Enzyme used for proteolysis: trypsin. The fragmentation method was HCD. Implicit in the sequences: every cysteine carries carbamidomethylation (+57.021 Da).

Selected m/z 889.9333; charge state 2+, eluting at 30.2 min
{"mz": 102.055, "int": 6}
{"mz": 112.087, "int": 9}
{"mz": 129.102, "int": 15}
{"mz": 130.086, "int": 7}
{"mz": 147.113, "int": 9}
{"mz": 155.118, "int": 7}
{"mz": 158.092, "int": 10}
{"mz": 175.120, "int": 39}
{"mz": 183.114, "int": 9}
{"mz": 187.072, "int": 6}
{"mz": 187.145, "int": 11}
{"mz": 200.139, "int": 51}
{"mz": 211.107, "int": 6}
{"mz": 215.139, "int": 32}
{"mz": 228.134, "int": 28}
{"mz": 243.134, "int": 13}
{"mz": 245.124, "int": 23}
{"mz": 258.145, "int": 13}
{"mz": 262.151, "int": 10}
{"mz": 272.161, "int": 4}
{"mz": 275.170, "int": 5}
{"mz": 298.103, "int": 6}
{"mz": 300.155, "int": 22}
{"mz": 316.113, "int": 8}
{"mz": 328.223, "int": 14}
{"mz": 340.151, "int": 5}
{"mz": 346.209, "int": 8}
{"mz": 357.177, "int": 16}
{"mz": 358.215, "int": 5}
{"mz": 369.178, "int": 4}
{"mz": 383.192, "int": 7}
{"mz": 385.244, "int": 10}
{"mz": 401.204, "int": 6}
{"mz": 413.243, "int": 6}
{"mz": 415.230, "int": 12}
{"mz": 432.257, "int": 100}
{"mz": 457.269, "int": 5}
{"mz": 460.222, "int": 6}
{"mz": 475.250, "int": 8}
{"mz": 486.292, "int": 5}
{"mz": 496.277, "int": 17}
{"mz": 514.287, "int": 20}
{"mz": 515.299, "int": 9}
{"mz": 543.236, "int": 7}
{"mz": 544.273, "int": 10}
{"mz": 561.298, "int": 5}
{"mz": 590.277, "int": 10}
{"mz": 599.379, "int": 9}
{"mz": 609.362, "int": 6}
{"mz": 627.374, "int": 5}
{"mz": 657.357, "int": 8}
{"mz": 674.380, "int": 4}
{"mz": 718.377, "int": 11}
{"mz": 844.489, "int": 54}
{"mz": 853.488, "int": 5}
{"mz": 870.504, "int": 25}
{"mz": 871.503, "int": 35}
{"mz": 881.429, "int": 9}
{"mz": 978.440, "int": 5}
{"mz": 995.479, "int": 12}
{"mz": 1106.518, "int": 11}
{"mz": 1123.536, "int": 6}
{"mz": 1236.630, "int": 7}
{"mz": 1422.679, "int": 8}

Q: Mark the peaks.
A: 147.113 y1 | 275.170 y2 | 346.209 y3 | 475.250 y4 | 590.277 y5 | 718.377 y6 | 881.429 y7 | 995.479 y8 | 1123.536 y9 | 1236.630 y10 | 1422.679 y12 | 228.134 b2 | 357.177 b3 | 543.236 b5 | 129.102 y1-H2O | 130.086 y1-NH3 | 258.145 y2-NH3 | 978.440 y8-NH3 | 1106.518 y9-NH3 | 211.107 b2-NH3 | 340.151 b3-NH3 | 200.139 a2 | 298.103 int EGE-H2O | 300.155 int LEG | 316.113 int EGE | 102.055 immonium E

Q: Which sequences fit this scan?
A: NLEGEIQNYKDEAQK - 99%

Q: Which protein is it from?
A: Cilia- and flagella-associated protein 58 (CFAP58, Q5T655), residues 416 to 430.

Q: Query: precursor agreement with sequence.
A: The expected m/z is 889.9314, making the error +2.1 ppm.

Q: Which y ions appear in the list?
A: y1, y2, y3, y4, y5, y6, y7, y8, y9, y10 and y12.

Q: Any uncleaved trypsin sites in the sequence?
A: Yes, 1: after K10.